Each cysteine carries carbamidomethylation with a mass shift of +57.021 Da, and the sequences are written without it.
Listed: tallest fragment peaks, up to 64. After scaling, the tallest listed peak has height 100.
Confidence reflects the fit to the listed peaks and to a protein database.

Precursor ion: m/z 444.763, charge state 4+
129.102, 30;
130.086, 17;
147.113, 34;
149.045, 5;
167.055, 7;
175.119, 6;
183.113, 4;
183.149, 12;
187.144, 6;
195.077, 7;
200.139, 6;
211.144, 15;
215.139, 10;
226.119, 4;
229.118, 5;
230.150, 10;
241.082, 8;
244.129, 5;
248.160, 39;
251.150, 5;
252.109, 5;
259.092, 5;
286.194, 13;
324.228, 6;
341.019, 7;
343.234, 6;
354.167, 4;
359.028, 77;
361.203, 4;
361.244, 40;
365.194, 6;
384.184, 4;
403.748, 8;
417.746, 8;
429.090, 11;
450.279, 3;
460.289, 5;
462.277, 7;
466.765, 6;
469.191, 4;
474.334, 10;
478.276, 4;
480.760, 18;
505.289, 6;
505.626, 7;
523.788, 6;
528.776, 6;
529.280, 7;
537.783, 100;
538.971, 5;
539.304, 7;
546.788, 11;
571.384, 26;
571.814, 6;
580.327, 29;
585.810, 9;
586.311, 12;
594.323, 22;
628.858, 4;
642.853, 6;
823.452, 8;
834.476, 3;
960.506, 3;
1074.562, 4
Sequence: EELDKILHNIPLLTK
Estimated confidence: confident
PTMs: none
Monoisotopic mass: 1775.0193 Da
Bond coverage: 6 of 14
Source protein: FAS1 domain-containing protein (NEMVEDRAFT_v1g957, A7SGF8)
Residues: 201-215
Taxon: Nematostella vectensis
Precursor neutral mass: 1775.023 Da
Fragment matches: {"y1 +K": 147.113, "y2 +T": 248.160, "y3 +L": 361.244, "y5 +PL": 571.384, "y5^2": 286.194, "b2 +EE": 259.092, "b9^2": 546.788, "y1-H2O": 129.102, "y1-NH3": 130.086, "y2-H2O": 230.150, "y3-H2O": 343.234, "b2-H2O": 241.082, "b3-H2O": 354.167, "b4-H2O": 469.191, "b7-H2O": 823.452, "b8-H2O": 960.506, "b8-H2O^2": 480.760, "b9-H2O": 1074.562, "b9-H2O^2": 537.783, "b10-H2O^2": 594.323, "b11-H2O^2": 642.853, "int. IP-CO": 183.149, "int. LT-CO": 187.144, "int. IP": 211.144, "int. LT": 215.139, "int. LD": 229.118, "int. DK": 244.129, "int. LH": 251.150, "int. HN": 252.109, "int. IPL": 324.228, "int. LHN": 365.194, "int. ILHN": 478.276}

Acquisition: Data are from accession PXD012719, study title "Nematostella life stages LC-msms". The sample was sourced from Nematostella vectensis. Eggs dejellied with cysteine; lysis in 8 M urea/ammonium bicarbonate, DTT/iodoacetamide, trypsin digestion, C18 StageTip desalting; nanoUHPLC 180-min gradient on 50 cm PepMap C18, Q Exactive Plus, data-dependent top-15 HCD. The proteins had been digested by trypsin. Fragmentation used: HCD.